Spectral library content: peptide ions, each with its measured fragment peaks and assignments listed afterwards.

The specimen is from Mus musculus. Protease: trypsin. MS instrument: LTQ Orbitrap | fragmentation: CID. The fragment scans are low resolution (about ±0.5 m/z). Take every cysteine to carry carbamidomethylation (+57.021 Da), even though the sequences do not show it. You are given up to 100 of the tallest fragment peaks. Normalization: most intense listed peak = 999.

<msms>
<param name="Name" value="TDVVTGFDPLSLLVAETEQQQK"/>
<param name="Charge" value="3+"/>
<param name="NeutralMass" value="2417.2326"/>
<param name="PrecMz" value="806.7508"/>
<peaks>
  <pt mz="1658.1" intensity="76" ann="b16"/>
  <pt mz="1601.9" intensity="91"/>
  <pt mz="1458.0" intensity="131" ann="b14"/>
  <pt mz="1358.9" intensity="88" ann="b13"/>
  <pt mz="1245.5" intensity="114"/>
  <pt mz="1243.8" intensity="83"/>
  <pt mz="1150.7" intensity="78"/>
  <pt mz="1136.8" intensity="258" ann="b21++"/>
  <pt mz="1134.8" intensity="218"/>
  <pt mz="1114.6" intensity="95"/>
  <pt mz="1102.2" intensity="153"/>
  <pt mz="1093.2" intensity="79"/>
  <pt mz="1081.0" intensity="75"/>
  <pt mz="1060.7" intensity="237" ann="y9"/>
  <pt mz="1053.3" intensity="206"/>
  <pt mz="1052.3" intensity="813" ann="y19++"/>
  <pt mz="1046.4" intensity="112"/>
  <pt mz="1043.5" intensity="217"/>
  <pt mz="1007.6" intensity="76"/>
  <pt mz="1005.8" intensity="200"/>
  <pt mz="1003.7" intensity="588"/>
  <pt mz="1002.8" intensity="999" ann="y18++"/>
  <pt mz="995.0" intensity="74"/>
  <pt mz="994.0" intensity="487"/>
  <pt mz="985.8" intensity="88"/>
  <pt mz="984.4" intensity="104"/>
  <pt mz="966.1" intensity="78"/>
  <pt mz="965.3" intensity="165"/>
  <pt mz="961.7" intensity="375" ann="y8"/>
  <pt mz="959.8" intensity="166"/>
  <pt mz="953.1" intensity="84"/>
  <pt mz="952.3" intensity="757" ann="y17++"/>
  <pt mz="945.0" intensity="98"/>
  <pt mz="943.9" intensity="161"/>
  <pt mz="943.0" intensity="169"/>
  <pt mz="941.8" intensity="80"/>
  <pt mz="935.9" intensity="245" ann="b18-H2O++"/>
  <pt mz="933.6" intensity="104"/>
  <pt mz="930.1" intensity="75"/>
  <pt mz="923.6" intensity="295" ann="y16++"/>
  <pt mz="922.5" intensity="263"/>
  <pt mz="921.8" intensity="148"/>
  <pt mz="918.4" intensity="72"/>
  <pt mz="910.9" intensity="158"/>
  <pt mz="908.4" intensity="92"/>
  <pt mz="891.6" intensity="91" ann="y7 isotope"/>
  <pt mz="890.6" intensity="264" ann="y7"/>
  <pt mz="886.1" intensity="80"/>
  <pt mz="884.6" intensity="75"/>
  <pt mz="880.2" intensity="128" ann="b17++"/>
  <pt mz="873.3" intensity="504"/>
  <pt mz="871.0" intensity="101"/>
  <pt mz="860.4" intensity="115"/>
  <pt mz="850.3" intensity="160" ann="y15++"/>
  <pt mz="843.7" intensity="77"/>
  <pt mz="841.1" intensity="79" ann="y15-H2O++"/>
  <pt mz="836.6" intensity="80" ann="b8 isotope"/>
  <pt mz="835.7" intensity="183" ann="b8"/>
  <pt mz="829.6" intensity="107" ann="b16++"/>
  <pt mz="827.0" intensity="97"/>
  <pt mz="797.7" intensity="139"/>
  <pt mz="796.9" intensity="160"/>
  <pt mz="795.7" intensity="76"/>
  <pt mz="794.9" intensity="202"/>
  <pt mz="792.8" intensity="111" ann="y14++"/>
  <pt mz="789.8" intensity="133"/>
  <pt mz="788.8" intensity="250"/>
  <pt mz="787.9" intensity="86"/>
  <pt mz="780.8" intensity="90"/>
  <pt mz="771.7" intensity="92"/>
  <pt mz="765.2" intensity="352" ann="b15++"/>
  <pt mz="762.5" intensity="103" ann="y6 isotope"/>
  <pt mz="761.6" intensity="296" ann="y6"/>
  <pt mz="752.9" intensity="160"/>
  <pt mz="741.6" intensity="75"/>
  <pt mz="739.7" intensity="77"/>
  <pt mz="730.5" intensity="138"/>
  <pt mz="729.5" intensity="313" ann="b14++"/>
  <pt mz="723.2" intensity="187"/>
  <pt mz="720.6" intensity="289" ann="b7"/>
  <pt mz="717.8" intensity="127"/>
  <pt mz="715.8" intensity="167"/>
  <pt mz="702.4" intensity="96"/>
  <pt mz="683.6" intensity="96"/>
  <pt mz="681.1" intensity="77"/>
  <pt mz="680.2" intensity="400" ann="b13++"/>
  <pt mz="670.8" intensity="92"/>
  <pt mz="660.4" intensity="262" ann="y5"/>
  <pt mz="655.1" intensity="87"/>
  <pt mz="614.2" intensity="74"/>
  <pt mz="549.5" intensity="84"/>
  <pt mz="531.4" intensity="251" ann="y4"/>
  <pt mz="526.7" intensity="187"/>
  <pt mz="516.4" intensity="183" ann="b5"/>
  <pt mz="513.3" intensity="117"/>
  <pt mz="498.4" intensity="82" ann="b5-H2O"/>
  <pt mz="461.3" intensity="82"/>
  <pt mz="415.4" intensity="152" ann="b4"/>
  <pt mz="403.2" intensity="201"/>
  <pt mz="316.3" intensity="118" ann="b3"/>
</peaks>
</msms>
Est. probability: 0.99

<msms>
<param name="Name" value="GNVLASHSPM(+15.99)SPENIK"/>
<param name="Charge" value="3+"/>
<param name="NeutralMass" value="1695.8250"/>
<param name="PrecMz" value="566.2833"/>
<peaks>
  <pt mz="869.6" intensity="52"/>
  <pt mz="804.6" intensity="37"/>
  <pt mz="798.5" intensity="42"/>
  <pt mz="776.1" intensity="39"/>
  <pt mz="766.6" intensity="42"/>
  <pt mz="763.7" intensity="139" ann="y14++"/>
  <pt mz="760.6" intensity="47"/>
  <pt mz="759.6" intensity="42"/>
  <pt mz="755.3" intensity="52"/>
  <pt mz="743.6" intensity="49"/>
  <pt mz="742.5" intensity="212"/>
  <pt mz="741.5" intensity="615"/>
  <pt mz="715.0" intensity="121"/>
  <pt mz="714.1" intensity="999" ann="y13++"/>
  <pt mz="705.6" intensity="181"/>
  <pt mz="704.8" intensity="195"/>
  <pt mz="687.5" intensity="76"/>
  <pt mz="679.4" intensity="37" ann="b7"/>
  <pt mz="662.5" intensity="66"/>
  <pt mz="661.4" intensity="105" ann="b7-H2O"/>
  <pt mz="658.4" intensity="60"/>
  <pt mz="657.6" intensity="779" ann="y12++"/>
  <pt mz="648.5" intensity="260"/>
  <pt mz="622.1" intensity="340" ann="y11++"/>
  <pt mz="619.4" intensity="54"/>
  <pt mz="618.4" intensity="88"/>
  <pt mz="616.0" intensity="39"/>
  <pt mz="613.0" intensity="96"/>
  <pt mz="611.2" intensity="61"/>
  <pt mz="610.4" intensity="57"/>
  <pt mz="609.4" intensity="60"/>
  <pt mz="604.0" intensity="49"/>
  <pt mz="600.4" intensity="44" ann="y5"/>
  <pt mz="578.5" intensity="45"/>
  <pt mz="557.9" intensity="388"/>
  <pt mz="557.1" intensity="701"/>
  <pt mz="556.2" intensity="130"/>
  <pt mz="555.0" intensity="195"/>
  <pt mz="554.4" intensity="450"/>
  <pt mz="553.1" intensity="43"/>
  <pt mz="551.4" intensity="93"/>
  <pt mz="550.4" intensity="93"/>
  <pt mz="549.3" intensity="306"/>
  <pt mz="548.4" intensity="415"/>
  <pt mz="547.3" intensity="158"/>
  <pt mz="545.0" intensity="146"/>
  <pt mz="544.1" intensity="49"/>
  <pt mz="543.1" intensity="45"/>
  <pt mz="540.2" intensity="88"/>
  <pt mz="539.2" intensity="85"/>
  <pt mz="538.3" intensity="52"/>
  <pt mz="537.3" intensity="71"/>
  <pt mz="535.4" intensity="41"/>
  <pt mz="534.3" intensity="97"/>
  <pt mz="533.6" intensity="68"/>
  <pt mz="531.4" intensity="239"/>
  <pt mz="530.8" intensity="708"/>
  <pt mz="529.3" intensity="45"/>
  <pt mz="528.2" intensity="38"/>
  <pt mz="527.4" intensity="85"/>
  <pt mz="524.3" intensity="74"/>
  <pt mz="523.3" intensity="134"/>
  <pt mz="522.2" intensity="128"/>
  <pt mz="521.1" intensity="115"/>
  <pt mz="520.3" intensity="162"/>
  <pt mz="517.5" intensity="80"/>
  <pt mz="516.5" intensity="42"/>
  <pt mz="514.3" intensity="108"/>
  <pt mz="513.5" intensity="121"/>
  <pt mz="512.6" intensity="63"/>
  <pt mz="511.4" intensity="52"/>
  <pt mz="509.5" intensity="226" ann="y14+++ or y9++"/>
  <pt mz="508.6" intensity="81"/>
  <pt mz="505.6" intensity="84" ann="b10++"/>
  <pt mz="504.4" intensity="61"/>
  <pt mz="503.5" intensity="55"/>
  <pt mz="502.1" intensity="42"/>
  <pt mz="498.2" intensity="42"/>
  <pt mz="497.1" intensity="78"/>
  <pt mz="495.9" intensity="126"/>
  <pt mz="493.6" intensity="40"/>
  <pt mz="488.4" intensity="52"/>
  <pt mz="481.4" intensity="57"/>
  <pt mz="480.6" intensity="50"/>
  <pt mz="473.5" intensity="39"/>
  <pt mz="466.3" intensity="61"/>
  <pt mz="460.5" intensity="40"/>
  <pt mz="455.4" intensity="82" ann="b5"/>
  <pt mz="453.3" intensity="55"/>
  <pt mz="452.6" intensity="59"/>
  <pt mz="438.3" intensity="69"/>
  <pt mz="435.5" intensity="226"/>
  <pt mz="385.4" intensity="74"/>
  <pt mz="384.3" intensity="88"/>
  <pt mz="371.4" intensity="43"/>
  <pt mz="367.4" intensity="194"/>
  <pt mz="354.2" intensity="46"/>
  <pt mz="339.3" intensity="79"/>
  <pt mz="314.3" intensity="49"/>
  <pt mz="271.2" intensity="135" ann="b3"/>
</peaks>
</msms>
Est. probability: 0.99

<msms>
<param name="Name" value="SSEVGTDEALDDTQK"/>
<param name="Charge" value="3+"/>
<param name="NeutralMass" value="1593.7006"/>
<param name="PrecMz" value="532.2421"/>
<peaks>
  <pt mz="991.6" intensity="53"/>
  <pt mz="936.7" intensity="72"/>
  <pt mz="935.6" intensity="106"/>
  <pt mz="877.6" intensity="97" ann="b9 isotope"/>
  <pt mz="876.5" intensity="228" ann="b9"/>
  <pt mz="822.5" intensity="104"/>
  <pt mz="820.6" intensity="66"/>
  <pt mz="806.5" intensity="52" ann="b8 isotope"/>
  <pt mz="805.4" intensity="156" ann="b8"/>
  <pt mz="790.6" intensity="87" ann="y7"/>
  <pt mz="789.5" intensity="75"/>
  <pt mz="759.6" intensity="90"/>
  <pt mz="758.6" intensity="130"/>
  <pt mz="731.3" intensity="80"/>
  <pt mz="720.5" intensity="79" ann="y6 isotope"/>
  <pt mz="719.5" intensity="287" ann="y6"/>
  <pt mz="716.0" intensity="51"/>
  <pt mz="711.1" intensity="143" ann="y13++"/>
  <pt mz="706.3" intensity="118"/>
  <pt mz="698.6" intensity="80"/>
  <pt mz="697.6" intensity="225"/>
  <pt mz="696.8" intensity="315"/>
  <pt mz="661.1" intensity="69"/>
  <pt mz="658.6" intensity="52"/>
  <pt mz="657.6" intensity="70"/>
  <pt mz="646.5" intensity="126" ann="y12++"/>
  <pt mz="644.7" intensity="111"/>
  <pt mz="638.4" intensity="61"/>
  <pt mz="637.5" intensity="74"/>
  <pt mz="633.5" intensity="72"/>
  <pt mz="632.5" intensity="108"/>
  <pt mz="621.2" intensity="72"/>
  <pt mz="617.8" intensity="58"/>
  <pt mz="608.5" intensity="51"/>
  <pt mz="607.3" intensity="110" ann="y5 isotope"/>
  <pt mz="606.4" intensity="461" ann="y5"/>
  <pt mz="600.6" intensity="74"/>
  <pt mz="596.9" intensity="181" ann="y11++"/>
  <pt mz="588.4" intensity="54"/>
  <pt mz="587.7" intensity="88"/>
  <pt mz="544.4" intensity="112"/>
  <pt mz="523.9" intensity="722"/>
  <pt mz="523.0" intensity="999"/>
  <pt mz="520.6" intensity="506"/>
  <pt mz="519.7" intensity="87"/>
  <pt mz="518.5" intensity="107"/>
  <pt mz="517.6" intensity="159"/>
  <pt mz="516.3" intensity="263"/>
  <pt mz="515.1" intensity="713"/>
  <pt mz="514.1" intensity="587"/>
  <pt mz="511.4" intensity="95"/>
  <pt mz="510.6" intensity="103"/>
  <pt mz="509.6" intensity="77"/>
  <pt mz="508.5" intensity="108"/>
  <pt mz="506.9" intensity="82"/>
  <pt mz="506.0" intensity="362"/>
  <pt mz="504.4" intensity="54"/>
  <pt mz="503.4" intensity="79"/>
  <pt mz="502.0" intensity="147"/>
  <pt mz="501.1" intensity="164"/>
  <pt mz="499.5" intensity="126"/>
  <pt mz="498.4" intensity="185"/>
  <pt mz="497.6" intensity="402"/>
  <pt mz="496.7" intensity="503"/>
  <pt mz="495.4" intensity="363" ann="b10++"/>
  <pt mz="491.4" intensity="98" ann="y4"/>
  <pt mz="490.5" intensity="65"/>
  <pt mz="489.3" intensity="79"/>
  <pt mz="488.5" intensity="74"/>
  <pt mz="486.5" intensity="115" ann="b10-H2O++"/>
  <pt mz="485.7" intensity="55"/>
  <pt mz="480.4" intensity="64"/>
  <pt mz="479.4" intensity="70"/>
  <pt mz="475.4" intensity="55"/>
  <pt mz="473.4" intensity="58"/>
  <pt mz="472.5" intensity="148"/>
  <pt mz="471.5" intensity="67"/>
  <pt mz="468.9" intensity="128"/>
  <pt mz="466.2" intensity="56"/>
  <pt mz="465.2" intensity="78"/>
  <pt mz="462.6" intensity="171"/>
  <pt mz="460.5" intensity="66"/>
  <pt mz="453.7" intensity="55"/>
  <pt mz="438.9" intensity="165" ann="b9++"/>
  <pt mz="432.5" intensity="57"/>
  <pt mz="431.4" intensity="116"/>
  <pt mz="429.6" intensity="67"/>
  <pt mz="427.1" intensity="51"/>
  <pt mz="417.5" intensity="66"/>
  <pt mz="410.5" intensity="65"/>
  <pt mz="403.3" intensity="150" ann="b4 or b8++"/>
  <pt mz="395.7" intensity="87" ann="y7++"/>
  <pt mz="385.3" intensity="73" ann="b4-H2O"/>
  <pt mz="360.4" intensity="151" ann="y6++"/>
  <pt mz="333.3" intensity="57"/>
  <pt mz="305.3" intensity="53"/>
  <pt mz="304.4" intensity="61"/>
  <pt mz="259.3" intensity="84"/>
  <pt mz="244.3" intensity="51"/>
  <pt mz="175.2" intensity="79" ann="b2"/>
</peaks>
</msms>
Est. probability: 0.99

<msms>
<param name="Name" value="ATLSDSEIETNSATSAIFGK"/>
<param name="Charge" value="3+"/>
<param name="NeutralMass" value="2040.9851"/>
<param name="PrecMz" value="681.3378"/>
<peaks>
  <pt mz="1089.5" intensity="86"/>
  <pt mz="977.7" intensity="57"/>
  <pt mz="956.7" intensity="87"/>
  <pt mz="947.5" intensity="50"/>
  <pt mz="935.7" intensity="136" ann="y18++"/>
  <pt mz="928.1" intensity="78"/>
  <pt mz="927.1" intensity="183"/>
  <pt mz="926.4" intensity="84"/>
  <pt mz="920.3" intensity="54"/>
  <pt mz="911.2" intensity="54"/>
  <pt mz="891.6" intensity="49"/>
  <pt mz="887.5" intensity="51"/>
  <pt mz="881.7" intensity="56"/>
  <pt mz="879.7" intensity="84"/>
  <pt mz="878.7" intensity="85"/>
  <pt mz="871.1" intensity="100"/>
  <pt mz="870.2" intensity="152"/>
  <pt mz="848.4" intensity="48"/>
  <pt mz="847.6" intensity="45"/>
  <pt mz="846.7" intensity="123" ann="b17++"/>
  <pt mz="842.4" intensity="177"/>
  <pt mz="827.2" intensity="46"/>
  <pt mz="826.4" intensity="66"/>
  <pt mz="825.2" intensity="49"/>
  <pt mz="819.5" intensity="67"/>
  <pt mz="818.6" intensity="95"/>
  <pt mz="817.4" intensity="95" ann="b8"/>
  <pt mz="816.3" intensity="63"/>
  <pt mz="815.3" intensity="66"/>
  <pt mz="804.3" intensity="59"/>
  <pt mz="799.4" intensity="49"/>
  <pt mz="795.9" intensity="53"/>
  <pt mz="794.7" intensity="72"/>
  <pt mz="789.8" intensity="59"/>
  <pt mz="781.1" intensity="148" ann="b16-H2O++"/>
  <pt mz="777.9" intensity="52"/>
  <pt mz="776.5" intensity="62"/>
  <pt mz="772.2" intensity="57"/>
  <pt mz="769.8" intensity="72"/>
  <pt mz="762.2" intensity="47"/>
  <pt mz="747.6" intensity="97"/>
  <pt mz="745.6" intensity="68"/>
  <pt mz="736.6" intensity="53"/>
  <pt mz="731.6" intensity="61"/>
  <pt mz="724.5" intensity="65" ann="y7 isotope"/>
  <pt mz="723.5" intensity="203" ann="y7"/>
  <pt mz="716.7" intensity="52"/>
  <pt mz="714.4" intensity="73"/>
  <pt mz="705.5" intensity="51"/>
  <pt mz="703.5" intensity="105"/>
  <pt mz="699.9" intensity="45"/>
  <pt mz="673.1" intensity="125"/>
  <pt mz="672.1" intensity="280"/>
  <pt mz="670.5" intensity="125"/>
  <pt mz="669.7" intensity="999" ann="y13++"/>
  <pt mz="666.3" intensity="48"/>
  <pt mz="665.4" intensity="73"/>
  <pt mz="664.4" intensity="100"/>
  <pt mz="663.5" intensity="81"/>
  <pt mz="661.7" intensity="54"/>
  <pt mz="660.9" intensity="90"/>
  <pt mz="660.1" intensity="144"/>
  <pt mz="659.2" intensity="46"/>
  <pt mz="658.1" intensity="51"/>
  <pt mz="656.4" intensity="81"/>
  <pt mz="655.6" intensity="107"/>
  <pt mz="654.7" intensity="117"/>
  <pt mz="652.4" intensity="83"/>
  <pt mz="651.5" intensity="269" ann="b13-H2O++"/>
  <pt mz="650.5" intensity="67"/>
  <pt mz="646.6" intensity="118"/>
  <pt mz="645.6" intensity="115"/>
  <pt mz="644.5" intensity="176"/>
  <pt mz="640.6" intensity="49"/>
  <pt mz="639.6" intensity="49"/>
  <pt mz="637.5" intensity="47"/>
  <pt mz="635.7" intensity="93"/>
  <pt mz="628.6" intensity="138"/>
  <pt mz="627.7" intensity="64"/>
  <pt mz="625.0" intensity="147" ann="b12++"/>
  <pt mz="622.4" intensity="100" ann="y6"/>
  <pt mz="618.2" intensity="167"/>
  <pt mz="616.7" intensity="70"/>
  <pt mz="615.7" intensity="72"/>
  <pt mz="612.4" intensity="54"/>
  <pt mz="604.6" intensity="100"/>
  <pt mz="595.2" intensity="51"/>
  <pt mz="581.5" intensity="47"/>
  <pt mz="573.6" intensity="50"/>
  <pt mz="559.6" intensity="69"/>
  <pt mz="548.7" intensity="47"/>
  <pt mz="540.2" intensity="69"/>
  <pt mz="536.5" intensity="48"/>
  <pt mz="529.4" intensity="53"/>
  <pt mz="514.4" intensity="60"/>
  <pt mz="509.8" intensity="54"/>
  <pt mz="478.8" intensity="218"/>
  <pt mz="464.5" intensity="65"/>
  <pt mz="391.2" intensity="47"/>
  <pt mz="351.3" intensity="71" ann="y3"/>
</peaks>
</msms>
Est. probability: 0.99

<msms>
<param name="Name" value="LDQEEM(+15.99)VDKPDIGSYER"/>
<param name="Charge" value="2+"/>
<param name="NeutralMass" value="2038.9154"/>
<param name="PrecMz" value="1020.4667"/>
<peaks>
  <pt mz="1865.9" intensity="29" ann="b16"/>
  <pt mz="1723.3" intensity="17"/>
  <pt mz="1430.8" intensity="22"/>
  <pt mz="1429.5" intensity="16"/>
  <pt mz="1426.8" intensity="16"/>
  <pt mz="1425.9" intensity="15"/>
  <pt mz="1362.6" intensity="14"/>
  <pt mz="1318.6" intensity="20"/>
  <pt mz="1317.6" intensity="78" ann="b11 isotope"/>
  <pt mz="1316.6" intensity="87" ann="b11"/>
  <pt mz="1298.5" intensity="14"/>
  <pt mz="1297.4" intensity="17"/>
  <pt mz="1293.8" intensity="56"/>
  <pt mz="1293.0" intensity="37"/>
  <pt mz="1280.7" intensity="14"/>
  <pt mz="1278.6" intensity="17"/>
  <pt mz="1253.6" intensity="28"/>
  <pt mz="1252.5" intensity="42"/>
  <pt mz="1226.6" intensity="24"/>
  <pt mz="1225.6" intensity="27"/>
  <pt mz="1181.7" intensity="22"/>
  <pt mz="1180.6" intensity="50" ann="y10 isotope"/>
  <pt mz="1179.6" intensity="55" ann="y10"/>
  <pt mz="1105.6" intensity="18" ann="b9 isotope"/>
  <pt mz="1104.6" intensity="26" ann="b9"/>
  <pt mz="1066.7" intensity="21"/>
  <pt mz="1065.7" intensity="115" ann="y9 isotope"/>
  <pt mz="1064.6" intensity="181" ann="y9"/>
  <pt mz="1012.3" intensity="52"/>
  <pt mz="1011.4" intensity="116" ann="parent-H2O++"/>
  <pt mz="1007.6" intensity="30"/>
  <pt mz="1006.7" intensity="15"/>
  <pt mz="1005.7" intensity="23"/>
  <pt mz="1004.6" intensity="113"/>
  <pt mz="1003.7" intensity="152"/>
  <pt mz="1002.9" intensity="80"/>
  <pt mz="999.8" intensity="36"/>
  <pt mz="998.6" intensity="15"/>
  <pt mz="994.6" intensity="16"/>
  <pt mz="991.6" intensity="17"/>
  <pt mz="990.7" intensity="27"/>
  <pt mz="989.7" intensity="348"/>
  <pt mz="988.8" intensity="999"/>
  <pt mz="985.9" intensity="18"/>
  <pt mz="980.7" intensity="62"/>
  <pt mz="979.8" intensity="72"/>
  <pt mz="978.7" intensity="17"/>
  <pt mz="977.5" intensity="39" ann="b8 isotope"/>
  <pt mz="976.5" intensity="70" ann="b8"/>
  <pt mz="972.3" intensity="16"/>
  <pt mz="967.6" intensity="20"/>
  <pt mz="965.1" intensity="28"/>
  <pt mz="960.6" intensity="16"/>
  <pt mz="958.6" intensity="16"/>
  <pt mz="957.8" intensity="17"/>
  <pt mz="956.1" intensity="15"/>
  <pt mz="938.5" intensity="46"/>
  <pt mz="937.6" intensity="117" ann="y8 isotope"/>
  <pt mz="936.6" intensity="267" ann="y8"/>
  <pt mz="935.0" intensity="15"/>
  <pt mz="912.6" intensity="23"/>
  <pt mz="907.6" intensity="67"/>
  <pt mz="906.8" intensity="152" ann="y15++"/>
  <pt mz="905.8" intensity="14"/>
  <pt mz="903.5" intensity="20"/>
  <pt mz="899.5" intensity="18"/>
  <pt mz="898.1" intensity="193"/>
  <pt mz="896.6" intensity="28"/>
  <pt mz="895.7" intensity="54"/>
  <pt mz="891.1" intensity="16"/>
  <pt mz="889.1" intensity="33"/>
  <pt mz="875.8" intensity="20"/>
  <pt mz="874.8" intensity="65"/>
  <pt mz="867.2" intensity="32"/>
  <pt mz="866.5" intensity="49"/>
  <pt mz="865.7" intensity="16"/>
  <pt mz="861.6" intensity="37" ann="b7"/>
  <pt mz="846.7" intensity="21"/>
  <pt mz="845.8" intensity="15"/>
  <pt mz="844.6" intensity="16"/>
  <pt mz="843.7" intensity="14"/>
  <pt mz="839.5" intensity="24" ann="y7"/>
  <pt mz="820.5" intensity="16"/>
  <pt mz="819.7" intensity="15"/>
  <pt mz="814.6" intensity="19"/>
  <pt mz="810.9" intensity="16"/>
  <pt mz="797.7" intensity="17"/>
  <pt mz="777.8" intensity="29"/>
  <pt mz="764.5" intensity="28"/>
  <pt mz="745.8" intensity="18"/>
  <pt mz="743.6" intensity="38"/>
  <pt mz="738.9" intensity="16"/>
  <pt mz="732.2" intensity="24"/>
  <pt mz="726.5" intensity="29"/>
  <pt mz="725.5" intensity="94" ann="y6 isotope"/>
  <pt mz="724.5" intensity="263" ann="y6"/>
  <pt mz="713.4" intensity="22" ann="y12++"/>
  <pt mz="612.4" intensity="18" ann="y5 isotope"/>
  <pt mz="611.4" intensity="35" ann="y5"/>
  <pt mz="388.3" intensity="16"/>
</peaks>
</msms>
Est. probability: 0.99

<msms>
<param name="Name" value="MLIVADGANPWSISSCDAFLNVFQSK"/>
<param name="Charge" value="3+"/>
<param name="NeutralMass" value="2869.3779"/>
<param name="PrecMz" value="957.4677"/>
<peaks>
  <pt mz="1545.2" intensity="121"/>
  <pt mz="1453.7" intensity="127"/>
  <pt mz="1418.7" intensity="115"/>
  <pt mz="1368.8" intensity="272" ann="b13"/>
  <pt mz="1362.8" intensity="281" ann="b25++"/>
  <pt mz="1350.7" intensity="207"/>
  <pt mz="1319.4" intensity="186" ann="b24++"/>
  <pt mz="1314.9" intensity="177"/>
  <pt mz="1313.9" intensity="119" ann="y24++"/>
  <pt mz="1257.4" intensity="267" ann="y23++"/>
  <pt mz="1256.6" intensity="137" ann="b12 isotope"/>
  <pt mz="1255.7" intensity="600" ann="b12"/>
  <pt mz="1247.9" intensity="130"/>
  <pt mz="1246.7" intensity="165"/>
  <pt mz="1242.1" intensity="160"/>
  <pt mz="1211.7" intensity="152"/>
  <pt mz="1207.9" intensity="285" ann="y22++"/>
  <pt mz="1199.7" intensity="181"/>
  <pt mz="1198.9" intensity="139"/>
  <pt mz="1185.8" intensity="157"/>
  <pt mz="1185.1" intensity="256"/>
  <pt mz="1182.9" intensity="133"/>
  <pt mz="1181.9" intensity="999" ann="b22++"/>
  <pt mz="1172.7" intensity="128"/>
  <pt mz="1171.9" intensity="339" ann="y21++"/>
  <pt mz="1170.6" intensity="210"/>
  <pt mz="1169.8" intensity="135" ann="y10 isotope"/>
  <pt mz="1168.8" intensity="225" ann="y10"/>
  <pt mz="1142.4" intensity="510"/>
  <pt mz="1140.6" intensity="148"/>
  <pt mz="1135.3" intensity="142"/>
  <pt mz="1133.7" intensity="158"/>
  <pt mz="1128.8" intensity="388"/>
  <pt mz="1127.9" intensity="114"/>
  <pt mz="1115.2" intensity="134"/>
  <pt mz="1107.6" intensity="119"/>
  <pt mz="1085.9" intensity="128"/>
  <pt mz="1077.4" intensity="181"/>
  <pt mz="1075.4" intensity="130" ann="b20++"/>
  <pt mz="1072.3" intensity="239"/>
  <pt mz="1066.7" intensity="134"/>
  <pt mz="1066.0" intensity="121"/>
  <pt mz="1052.7" intensity="122"/>
  <pt mz="1050.7" intensity="471" ann="y18++"/>
  <pt mz="1042.0" intensity="142"/>
  <pt mz="1023.9" intensity="116"/>
  <pt mz="1022.8" intensity="201"/>
  <pt mz="1021.9" intensity="125"/>
  <pt mz="1018.8" intensity="215" ann="b19++"/>
  <pt mz="1009.6" intensity="126"/>
  <pt mz="1007.3" intensity="115"/>
  <pt mz="1004.6" intensity="156"/>
  <pt mz="999.9" intensity="114"/>
  <pt mz="993.7" intensity="369" ann="y17++"/>
  <pt mz="984.1" intensity="124"/>
  <pt mz="982.7" intensity="240" ann="y8 or b10"/>
  <pt mz="978.8" intensity="112"/>
  <pt mz="977.5" intensity="144"/>
  <pt mz="947.3" intensity="114"/>
  <pt mz="946.1" intensity="181"/>
  <pt mz="945.4" intensity="361" ann="y16++ or b18++"/>
  <pt mz="943.8" intensity="140"/>
  <pt mz="942.8" intensity="183"/>
  <pt mz="941.6" intensity="231"/>
  <pt mz="940.5" intensity="308"/>
  <pt mz="939.6" intensity="457"/>
  <pt mz="938.8" intensity="188"/>
  <pt mz="937.7" intensity="137"/>
  <pt mz="936.7" intensity="158"/>
  <pt mz="935.9" intensity="305" ann="b18-H2O++ or y16-H2O++"/>
  <pt mz="931.5" intensity="170"/>
  <pt mz="924.8" intensity="251"/>
  <pt mz="922.6" intensity="179"/>
  <pt mz="915.4" intensity="135"/>
  <pt mz="913.9" intensity="206"/>
  <pt mz="893.8" intensity="122"/>
  <pt mz="885.6" intensity="171" ann="b9"/>
  <pt mz="877.1" intensity="715"/>
  <pt mz="874.4" intensity="110"/>
  <pt mz="871.3" intensity="199"/>
  <pt mz="866.3" intensity="329"/>
  <pt mz="865.3" intensity="127"/>
  <pt mz="857.3" intensity="209"/>
  <pt mz="852.2" intensity="152" ann="y15++ or b16++"/>
  <pt mz="835.7" intensity="304" ann="y7"/>
  <pt mz="830.6" intensity="152"/>
  <pt mz="773.4" intensity="119"/>
  <pt mz="772.3" intensity="169"/>
  <pt mz="771.5" intensity="110" ann="b8"/>
  <pt mz="752.1" intensity="133" ann="y13++"/>
  <pt mz="727.6" intensity="140"/>
  <pt mz="723.6" intensity="173" ann="y6 isotope"/>
  <pt mz="722.5" intensity="451" ann="y6"/>
  <pt mz="710.4" intensity="110"/>
  <pt mz="589.3" intensity="123"/>
  <pt mz="588.4" intensity="294"/>
  <pt mz="531.3" intensity="149"/>
  <pt mz="528.4" intensity="130" ann="b5"/>
  <pt mz="509.3" intensity="248" ann="y4"/>
  <pt mz="361.3" intensity="134"/>
</peaks>
</msms>
Est. probability: 0.99